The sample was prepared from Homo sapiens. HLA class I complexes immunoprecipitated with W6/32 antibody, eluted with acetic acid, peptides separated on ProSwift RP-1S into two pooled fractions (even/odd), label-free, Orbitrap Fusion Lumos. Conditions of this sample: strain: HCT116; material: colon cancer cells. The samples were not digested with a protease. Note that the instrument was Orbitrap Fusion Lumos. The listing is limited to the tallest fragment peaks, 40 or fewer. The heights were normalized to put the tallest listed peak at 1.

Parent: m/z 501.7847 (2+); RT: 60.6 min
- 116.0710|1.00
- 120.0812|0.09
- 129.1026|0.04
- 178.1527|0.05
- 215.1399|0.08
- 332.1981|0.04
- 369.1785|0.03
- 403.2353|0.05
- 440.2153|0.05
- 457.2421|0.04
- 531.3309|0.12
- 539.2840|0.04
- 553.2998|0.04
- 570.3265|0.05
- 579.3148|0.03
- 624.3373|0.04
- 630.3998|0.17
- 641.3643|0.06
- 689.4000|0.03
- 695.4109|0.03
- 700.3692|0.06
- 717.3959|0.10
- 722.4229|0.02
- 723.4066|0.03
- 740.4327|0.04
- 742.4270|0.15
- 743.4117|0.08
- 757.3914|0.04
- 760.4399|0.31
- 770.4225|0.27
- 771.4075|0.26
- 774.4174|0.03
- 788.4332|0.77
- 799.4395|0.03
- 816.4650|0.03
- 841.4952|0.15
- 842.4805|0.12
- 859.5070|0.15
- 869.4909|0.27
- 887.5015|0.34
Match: QEKALFAVP
Assignment confidence: confident, 99%
Chemical formula: C47H75N11O13
Precursor error: +0.3 ppm
Intensity explained: 76%
Bonds covered: 5 of 8
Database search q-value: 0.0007
Source protein: Cleavage and polyadenylation specificity factor subunit 5 (NUDT21, O43809)
Residues: 180-188
Organism: Homo sapiens
Stretches of unproven order: Q1-A4
Ions assigned: y1 at 116.0710, imm. F at 120.0812, y2 at 215.1399, int. ALF at 332.1981, b3-NH3 at 369.1785, int. ALFA at 403.2353, b4-NH3 at 440.2153, b4 at 457.2421, b5-NH3 at 553.2998, b5 at 570.3265, a6 at 689.4000, b6-NH3 at 700.3692, b6 at 717.3959, a7 at 760.4399, b7-H2O at 770.4225, b7-NH3 at 771.4075, b7 at 788.4332, a8 at 859.5070, b8-H2O at 869.4909, b8 at 887.5015